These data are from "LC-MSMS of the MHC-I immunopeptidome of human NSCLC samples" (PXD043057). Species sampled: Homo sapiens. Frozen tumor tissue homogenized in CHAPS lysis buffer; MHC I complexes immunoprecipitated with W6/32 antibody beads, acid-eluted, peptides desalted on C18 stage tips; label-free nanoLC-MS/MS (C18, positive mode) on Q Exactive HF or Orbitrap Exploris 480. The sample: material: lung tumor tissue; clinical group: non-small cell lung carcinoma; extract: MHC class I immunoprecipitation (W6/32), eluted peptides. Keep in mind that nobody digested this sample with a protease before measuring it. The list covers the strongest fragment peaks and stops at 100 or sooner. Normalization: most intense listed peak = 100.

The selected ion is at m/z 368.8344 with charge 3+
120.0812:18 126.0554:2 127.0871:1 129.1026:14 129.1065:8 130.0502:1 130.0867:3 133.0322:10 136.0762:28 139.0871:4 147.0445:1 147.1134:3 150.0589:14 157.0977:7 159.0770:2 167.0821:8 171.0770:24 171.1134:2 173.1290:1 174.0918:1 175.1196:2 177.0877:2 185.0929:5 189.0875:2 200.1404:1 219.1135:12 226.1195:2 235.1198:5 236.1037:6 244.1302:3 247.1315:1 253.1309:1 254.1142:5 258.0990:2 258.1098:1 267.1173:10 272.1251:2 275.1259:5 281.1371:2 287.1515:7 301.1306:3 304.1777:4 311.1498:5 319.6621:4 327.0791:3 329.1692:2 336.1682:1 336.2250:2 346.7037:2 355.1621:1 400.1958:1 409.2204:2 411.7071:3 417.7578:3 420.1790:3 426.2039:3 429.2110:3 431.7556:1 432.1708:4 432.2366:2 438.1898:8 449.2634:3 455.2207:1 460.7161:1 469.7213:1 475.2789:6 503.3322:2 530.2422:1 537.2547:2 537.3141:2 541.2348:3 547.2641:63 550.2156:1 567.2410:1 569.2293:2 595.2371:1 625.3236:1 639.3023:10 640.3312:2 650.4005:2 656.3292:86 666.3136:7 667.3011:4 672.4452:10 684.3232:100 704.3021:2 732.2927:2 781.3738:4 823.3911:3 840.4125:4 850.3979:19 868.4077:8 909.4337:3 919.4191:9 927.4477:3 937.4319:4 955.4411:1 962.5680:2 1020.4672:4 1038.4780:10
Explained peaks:
120.0812 → immonium F
150.0589 → y1
254.1142 → internal-PSS-H2O
272.1251 → internal-PSS
287.1515 → b2-NH3
304.1777 → b2
400.1958 → internal-RQD
432.2366 → b3
530.2422 → b4-NH3
537.2547 → internal-RQDH
547.2641 → b4
656.3292 → a5
666.3136 → b5-H2O
667.3011 → b5-NH3
684.3232 → b5
781.3738 → b6
840.4125 → a7
850.3979 → b7-H2O
868.4077 → b7
927.4477 → a8
937.4319 → b8-H2O
955.4411 → b8
Likeliest peptide: FRQDHPSSM (firm, 99%)
PTMs: none
Elemental formula: C46H69N15O15S
Theoretical neutral mass: 1103.4818 Da
Precursor mass error: -0.4 ppm
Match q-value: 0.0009
Protein match: RNA-binding protein EWS (EWSR1, Q01844)
Residues: 267-275
Neutral mass: 1103.481 Da